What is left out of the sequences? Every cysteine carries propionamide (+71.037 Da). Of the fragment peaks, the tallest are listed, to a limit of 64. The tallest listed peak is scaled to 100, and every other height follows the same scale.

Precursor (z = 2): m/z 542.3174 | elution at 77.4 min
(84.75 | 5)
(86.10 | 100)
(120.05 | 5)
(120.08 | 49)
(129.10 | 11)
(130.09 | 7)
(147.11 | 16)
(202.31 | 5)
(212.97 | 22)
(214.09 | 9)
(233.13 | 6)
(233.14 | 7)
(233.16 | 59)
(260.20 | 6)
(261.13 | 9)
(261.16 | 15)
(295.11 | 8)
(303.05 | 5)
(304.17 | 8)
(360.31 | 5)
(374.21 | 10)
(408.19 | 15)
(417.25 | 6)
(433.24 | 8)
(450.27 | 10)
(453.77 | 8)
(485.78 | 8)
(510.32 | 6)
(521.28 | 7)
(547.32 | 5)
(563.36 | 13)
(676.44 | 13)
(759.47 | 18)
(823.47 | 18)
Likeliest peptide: LFM[Oxidation]ILW[Trp->Kynurenin]LK
Confidence: strong
Elemental formula: C54H86N10O11S
Precursor error: +0.4 ppm
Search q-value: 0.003
Observed mass: 1082.620 Da
Labelled peaks: imm L/I = 86.10, a2 = 233.16, imm F = 120.08, y6 = 823.47, y6-CH4SO = 759.47, y1 = 147.11, b3 = 408.19, b2 = 261.16, y4 = 563.36, y5 = 676.44, y1-H2O = 129.10, y3 = 450.27, int(M[Oxidation]IL) = 374.21, int(M[Oxidation]I) = 261.13, y7-CH4SO++ = 453.77, int(FM[Oxidation]) = 295.11, y7++ = 485.78, int(LW[Trp->Kynurenin]) = 304.17, y3-NH3 = 433.24, y1-NH3 = 130.09, b4 = 521.28, y2 = 260.20, parent-CH4SO++ = 510.32, int(M[Oxidation]I-CO) = 233.13, int(ILW[Trp->Kynurenin]) = 417.25

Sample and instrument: Sampled organism(s): Bos taurus. Digested with trypsin. Data acquired on Q Exactive HF.